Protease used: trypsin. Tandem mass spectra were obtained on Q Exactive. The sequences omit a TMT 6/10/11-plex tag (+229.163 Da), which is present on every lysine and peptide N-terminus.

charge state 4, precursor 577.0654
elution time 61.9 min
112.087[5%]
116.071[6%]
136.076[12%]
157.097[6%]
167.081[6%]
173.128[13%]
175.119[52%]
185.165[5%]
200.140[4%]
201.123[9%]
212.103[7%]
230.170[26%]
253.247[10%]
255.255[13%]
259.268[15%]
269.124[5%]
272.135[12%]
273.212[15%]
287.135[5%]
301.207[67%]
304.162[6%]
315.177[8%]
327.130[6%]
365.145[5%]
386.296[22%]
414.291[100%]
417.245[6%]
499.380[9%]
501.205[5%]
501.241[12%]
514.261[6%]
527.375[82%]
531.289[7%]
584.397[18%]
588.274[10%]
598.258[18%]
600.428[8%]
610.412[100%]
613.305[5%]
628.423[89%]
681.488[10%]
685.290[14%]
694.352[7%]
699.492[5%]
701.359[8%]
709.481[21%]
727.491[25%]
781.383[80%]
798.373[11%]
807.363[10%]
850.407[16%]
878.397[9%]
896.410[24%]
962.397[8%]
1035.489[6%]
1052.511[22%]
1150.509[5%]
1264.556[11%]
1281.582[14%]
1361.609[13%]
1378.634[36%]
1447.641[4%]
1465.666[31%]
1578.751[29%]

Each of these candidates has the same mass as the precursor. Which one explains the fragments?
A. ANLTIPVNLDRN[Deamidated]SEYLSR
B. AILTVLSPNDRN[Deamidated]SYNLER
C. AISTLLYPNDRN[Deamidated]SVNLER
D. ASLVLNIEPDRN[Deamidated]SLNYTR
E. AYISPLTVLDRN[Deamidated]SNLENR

B, namely AILTVLSPNDRN[Deamidated]SYNLER. The counts of b and y ions that match are 2 for A, 17 for B, 6 for C, 2 for D and 3 for E.

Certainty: 98%
Annotated peaks: 175.119 = y1, 304.162 = y2, 417.245 = y3, 531.289 = y4, 694.352 = y5, 781.383 = y6, 896.410 = y7, 1052.511 = y8, 1281.582 = y10, 1378.634 = y11, 1465.666 = y12, 1578.751 = y13, 301.207 = b1, 414.291 = b2, 527.375 = b3, 628.423 = b4, 727.491 = b5, 287.135 = y2-NH3, 514.261 = y4-NH3, 878.397 = y7-H2O, 1035.489 = y8-NH3, 1150.509 = y9-NH3, 1264.556 = y10-NH3, 1361.609 = y11-NH3, 610.412 = b4-H2O, 709.481 = b5-H2O, 273.212 = a1, 386.296 = a2, 499.380 = a3, 600.428 = a4, 699.492 = a5, 173.128 = internal TV-CO, 201.123 = internal TV, 212.103 = internal PN, 272.135 = internal DR, 327.130 = internal PND, 365.145 = internal SYN, 501.205 = internal NDRN[Deamidated], 598.258 = internal PNDRN[Deamidated], 685.290 = internal PNDRN[Deamidated]S, 112.087 = imm. R-NH3, 136.076 = imm. Y, 230.170 = intact tag